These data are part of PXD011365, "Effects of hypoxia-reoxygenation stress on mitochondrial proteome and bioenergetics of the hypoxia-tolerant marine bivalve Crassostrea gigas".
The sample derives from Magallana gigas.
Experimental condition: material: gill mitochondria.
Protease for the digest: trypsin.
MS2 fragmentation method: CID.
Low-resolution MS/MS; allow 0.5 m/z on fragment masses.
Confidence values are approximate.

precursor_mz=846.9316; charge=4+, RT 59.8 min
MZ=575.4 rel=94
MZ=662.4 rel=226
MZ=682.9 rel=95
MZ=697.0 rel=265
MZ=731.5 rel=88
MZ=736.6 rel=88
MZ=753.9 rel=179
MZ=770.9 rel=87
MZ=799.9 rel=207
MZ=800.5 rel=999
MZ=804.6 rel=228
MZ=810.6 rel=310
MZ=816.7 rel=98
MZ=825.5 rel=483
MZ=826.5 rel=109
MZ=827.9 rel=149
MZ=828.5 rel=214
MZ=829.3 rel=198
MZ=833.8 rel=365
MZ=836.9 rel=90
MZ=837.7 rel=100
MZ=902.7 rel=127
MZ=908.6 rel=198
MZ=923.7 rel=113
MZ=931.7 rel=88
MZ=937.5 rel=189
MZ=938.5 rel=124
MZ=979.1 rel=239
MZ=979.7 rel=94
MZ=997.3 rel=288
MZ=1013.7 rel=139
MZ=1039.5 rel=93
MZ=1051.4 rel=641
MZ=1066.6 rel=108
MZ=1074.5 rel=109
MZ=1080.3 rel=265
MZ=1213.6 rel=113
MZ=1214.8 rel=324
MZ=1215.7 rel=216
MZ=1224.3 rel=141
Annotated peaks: {"y5": 575.4, "y6": 662.4, "b12^2 or y19-18^3": 697.0, "b20^3": 753.9, "b22^3": 816.7, "y7": 825.5, "y7+i": 826.5, "b16^2": 923.7, "y18^2": 997.3, "b18-18^2 or b27^3": 1013.7, "y9": 1039.5, "b28^3": 1051.4, "y11": 1213.6, "b22^2": 1224.3}
Plausible peptides:
#1 YNDVTHIGYTDLPSRLPTQSSTLYSNNISK - probable, 90%
Calculated monoisotopic mass: 3383.6634 Da; Precursor mass error: +10.0 ppm; Explained intensity: 36%; Bond coverage: 10 of 29; Protein: NAD(P) transhydrogenase, mitochondrial (CGI_10012611, K1QU53); Organism: Magallana gigas; Neutral mass: 3383.697 Da; Order not shown by the fragments: Y1-L12, P13-L16, P17-Q19, N26-I28, S29-K30